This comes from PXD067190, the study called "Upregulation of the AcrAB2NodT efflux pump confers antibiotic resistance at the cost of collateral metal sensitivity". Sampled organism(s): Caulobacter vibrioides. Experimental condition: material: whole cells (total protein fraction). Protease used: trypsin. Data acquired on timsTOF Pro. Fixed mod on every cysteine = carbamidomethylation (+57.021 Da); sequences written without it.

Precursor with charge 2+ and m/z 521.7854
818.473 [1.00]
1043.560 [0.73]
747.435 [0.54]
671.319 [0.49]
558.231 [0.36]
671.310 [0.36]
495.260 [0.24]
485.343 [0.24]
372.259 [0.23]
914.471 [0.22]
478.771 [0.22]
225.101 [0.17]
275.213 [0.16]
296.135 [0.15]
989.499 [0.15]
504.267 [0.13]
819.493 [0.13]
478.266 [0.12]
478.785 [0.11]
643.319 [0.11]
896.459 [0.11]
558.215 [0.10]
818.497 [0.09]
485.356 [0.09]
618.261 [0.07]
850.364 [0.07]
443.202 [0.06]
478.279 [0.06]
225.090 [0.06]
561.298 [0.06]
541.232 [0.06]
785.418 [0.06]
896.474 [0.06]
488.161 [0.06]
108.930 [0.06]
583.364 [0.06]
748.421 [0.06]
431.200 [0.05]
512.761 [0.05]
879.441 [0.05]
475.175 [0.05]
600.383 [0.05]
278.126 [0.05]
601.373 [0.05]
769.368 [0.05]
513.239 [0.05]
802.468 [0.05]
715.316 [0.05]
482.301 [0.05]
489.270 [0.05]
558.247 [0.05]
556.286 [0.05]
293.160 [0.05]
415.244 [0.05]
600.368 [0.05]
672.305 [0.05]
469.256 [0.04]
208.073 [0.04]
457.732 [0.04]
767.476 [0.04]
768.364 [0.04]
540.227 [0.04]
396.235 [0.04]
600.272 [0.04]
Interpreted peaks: 372.259 y3 +PKK, 485.343 y4 +L, 600.368 y5 +D, 747.435 y6 +F, 818.473 y7 +A, 478.266 y8++ +H, 296.135 b3 +SHA, 443.202 b4 +F, 558.231 b5 +D, 671.319 b6 +L, 768.364 b7 +P, 896.459 b8 +K, 278.126 b3-H2O, 879.441 b8-NH3, 643.319 a6
ID: SHAFDLPKK
Confidence in the match: almost certain, 99%
Alternative assignments: none in contention
Modifications: none | Share of listed intensity explained: 43% | Bond coverage: 8 of 8 | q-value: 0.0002 | Organism: Caulobacter vibrioides | Measured neutral mass: 1041.556 Da | Order taken from the database: none